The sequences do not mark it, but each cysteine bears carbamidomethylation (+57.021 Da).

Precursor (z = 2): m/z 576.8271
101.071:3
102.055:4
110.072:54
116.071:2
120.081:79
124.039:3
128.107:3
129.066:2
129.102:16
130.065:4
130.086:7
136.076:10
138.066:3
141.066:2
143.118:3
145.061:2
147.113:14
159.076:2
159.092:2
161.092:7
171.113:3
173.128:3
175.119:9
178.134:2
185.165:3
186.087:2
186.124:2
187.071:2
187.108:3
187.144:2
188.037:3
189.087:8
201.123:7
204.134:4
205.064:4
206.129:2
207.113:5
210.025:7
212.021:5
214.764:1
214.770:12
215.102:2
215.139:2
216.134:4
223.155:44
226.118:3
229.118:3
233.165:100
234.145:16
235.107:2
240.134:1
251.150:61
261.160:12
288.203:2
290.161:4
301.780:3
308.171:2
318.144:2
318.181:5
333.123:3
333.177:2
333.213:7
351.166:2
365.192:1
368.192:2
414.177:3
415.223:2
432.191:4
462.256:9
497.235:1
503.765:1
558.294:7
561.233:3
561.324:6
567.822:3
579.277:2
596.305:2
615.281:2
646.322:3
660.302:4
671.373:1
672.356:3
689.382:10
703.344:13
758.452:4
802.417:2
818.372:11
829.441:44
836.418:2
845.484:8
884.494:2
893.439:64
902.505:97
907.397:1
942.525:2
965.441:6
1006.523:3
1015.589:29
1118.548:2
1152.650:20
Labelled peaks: y1 +R at 175.119, y8 at 758.452, y9 +S at 845.484, y10 +G at 902.505, y11 +L at 1015.589, b2 +HL at 251.150, b3 +G at 308.171, y10-H2O at 884.494, b3-H2O at 290.161, a2 at 223.155, precursor-H2O²⁺ at 567.822, precursor at 1152.650, immonium H at 110.072
Rank 1: HLGSGSGLGLVR
Confidence: 65%

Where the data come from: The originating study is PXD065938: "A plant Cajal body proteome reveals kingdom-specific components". The biological material was derived from Nicotiana benthamiana. Recorded for this sample: material: leaf; extract: streptavidin-enriched biotinylated proteins; treatment: biotin labelling; method: Q Exactive HF, top7; pooled peak list. Digestion: trypsin. Note that fragments of known charge are reported as if singly charged.